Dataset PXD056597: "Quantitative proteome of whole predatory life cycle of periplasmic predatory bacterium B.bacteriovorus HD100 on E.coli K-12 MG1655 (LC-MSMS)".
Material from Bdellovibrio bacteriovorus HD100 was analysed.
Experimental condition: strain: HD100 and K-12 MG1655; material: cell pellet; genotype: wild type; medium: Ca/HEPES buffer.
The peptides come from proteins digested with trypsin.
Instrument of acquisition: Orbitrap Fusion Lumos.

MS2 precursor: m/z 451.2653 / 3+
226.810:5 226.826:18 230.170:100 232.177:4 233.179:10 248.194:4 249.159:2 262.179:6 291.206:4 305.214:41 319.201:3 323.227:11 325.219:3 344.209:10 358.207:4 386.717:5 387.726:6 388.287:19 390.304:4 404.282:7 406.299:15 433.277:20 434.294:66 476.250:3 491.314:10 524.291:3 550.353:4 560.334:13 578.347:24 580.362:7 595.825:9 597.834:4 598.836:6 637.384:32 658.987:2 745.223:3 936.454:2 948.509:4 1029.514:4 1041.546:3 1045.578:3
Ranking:
* [TMTpro]-VSSHGEK[TMTpro] [almost certain]
Modifications: a TMTpro tag on the N-terminus and a TMTpro tag on K7 | Molecular formula: C46[13C]14H100N12[15N]4O18 | Share of listed intensity explained: 45% | Cleavages seen: 5 of 6 | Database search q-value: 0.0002 | From protein: FecR protein domain-containing protein (Bd3031, Q6MIW4) | Protein positions: 416-422 | Neutral mass: 1350.774 Da | Order taken from the database: E6-K7
Annotation:
305.21,tag ion
358.21,b4 2+
386.72,b5 2+
387.73,y4 2+
404.28,b1
434.29,y1-NH3
491.31,b2
550.35,a3
560.33,b3-H2O
578.35,b3
580.36,y2
637.38,y3
948.51,y6